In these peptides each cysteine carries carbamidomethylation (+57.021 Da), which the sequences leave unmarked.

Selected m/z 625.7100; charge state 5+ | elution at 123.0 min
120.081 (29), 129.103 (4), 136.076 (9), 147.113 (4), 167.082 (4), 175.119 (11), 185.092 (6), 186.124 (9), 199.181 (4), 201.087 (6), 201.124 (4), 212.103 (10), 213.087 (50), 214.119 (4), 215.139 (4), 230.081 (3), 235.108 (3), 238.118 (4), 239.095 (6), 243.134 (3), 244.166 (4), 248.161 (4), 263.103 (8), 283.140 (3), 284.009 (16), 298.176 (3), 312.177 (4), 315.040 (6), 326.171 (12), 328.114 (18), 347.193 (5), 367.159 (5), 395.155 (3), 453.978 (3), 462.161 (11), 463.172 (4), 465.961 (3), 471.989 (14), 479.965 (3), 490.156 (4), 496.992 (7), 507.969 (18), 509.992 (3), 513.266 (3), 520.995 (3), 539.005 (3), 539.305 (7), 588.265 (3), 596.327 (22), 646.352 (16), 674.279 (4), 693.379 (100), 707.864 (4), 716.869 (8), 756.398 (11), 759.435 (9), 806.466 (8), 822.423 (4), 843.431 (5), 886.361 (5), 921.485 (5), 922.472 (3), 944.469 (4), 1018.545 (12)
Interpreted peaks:
175.119: y(1)
312.177: y(2)
539.305: y(5)
596.327: y(6)
693.379: y(7)
347.193: y(7)++
806.466: y(8)
921.485: y(9)
1018.545: y(10)
243.134: b(2)
716.869: b(13)++
707.864: b(13)-H2O++
215.139: a(2)
185.092: internal PD-CO
201.087: internal AE
212.103: internal PGG
213.087: internal PD
235.108: internal FD-CO
263.103: internal FD
283.140: internal PQG
326.171: internal PDL
328.114: internal DPN(deam)
120.081: F immonium
Ranked matches:
* ELRPQGSARPQPDPN(deam)AEFDPDLPGGGLHR (likely)
* ELRPQGSARPQPDPNAEFDPDLPGGGLHR at M+1 (long shot)
Deamidation and a 13C precursor both add about 1 Da.
Observed mass: 3123.514 Da

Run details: Organism(s): Homo sapiens. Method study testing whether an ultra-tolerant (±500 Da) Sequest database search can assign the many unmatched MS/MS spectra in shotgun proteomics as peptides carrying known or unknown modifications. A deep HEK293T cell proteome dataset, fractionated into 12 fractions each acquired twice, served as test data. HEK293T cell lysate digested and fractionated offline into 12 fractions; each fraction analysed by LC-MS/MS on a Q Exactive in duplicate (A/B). The protein sample was treated with trypsin for digestion. MS2 fragmentation method: HCD.